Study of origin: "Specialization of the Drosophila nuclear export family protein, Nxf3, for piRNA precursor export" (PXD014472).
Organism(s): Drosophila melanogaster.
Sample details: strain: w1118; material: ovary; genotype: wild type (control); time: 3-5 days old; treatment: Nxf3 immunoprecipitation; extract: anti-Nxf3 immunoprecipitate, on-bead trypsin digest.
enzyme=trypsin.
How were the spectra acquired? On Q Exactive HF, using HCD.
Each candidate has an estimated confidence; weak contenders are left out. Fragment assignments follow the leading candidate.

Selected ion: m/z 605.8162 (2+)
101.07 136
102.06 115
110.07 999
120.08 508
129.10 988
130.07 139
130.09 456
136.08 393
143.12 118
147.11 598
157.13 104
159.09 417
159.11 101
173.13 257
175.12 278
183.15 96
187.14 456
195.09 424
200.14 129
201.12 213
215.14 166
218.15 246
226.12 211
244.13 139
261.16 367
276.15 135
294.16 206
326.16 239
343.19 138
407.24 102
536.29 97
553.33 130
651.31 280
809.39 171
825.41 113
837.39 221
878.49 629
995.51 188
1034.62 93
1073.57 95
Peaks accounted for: 147.11 -> y1, 261.16 -> y2, 1073.57 -> y9, 195.09 -> b2, 294.16 -> b3, 407.24 -> b4, 651.31 -> b6, 326.16 -> b6^2+, 837.39 -> b7, 129.10 -> y1-H2O, 130.09 -> y1-NH3, 244.13 -> y2-NH3, 276.15 -> b3-H2O, 809.39 -> a7, 102.06 -> immonium E, 110.07 -> immonium H, 159.09 -> immonium W
Likeliest peptide: HGVLEDWLNK
ID confidence: 0.99
Molecular formula: C55H83N15O16; Precursor error: +3.0 ppm; Matched intensity: 55%; Cleavages seen: 8 of 9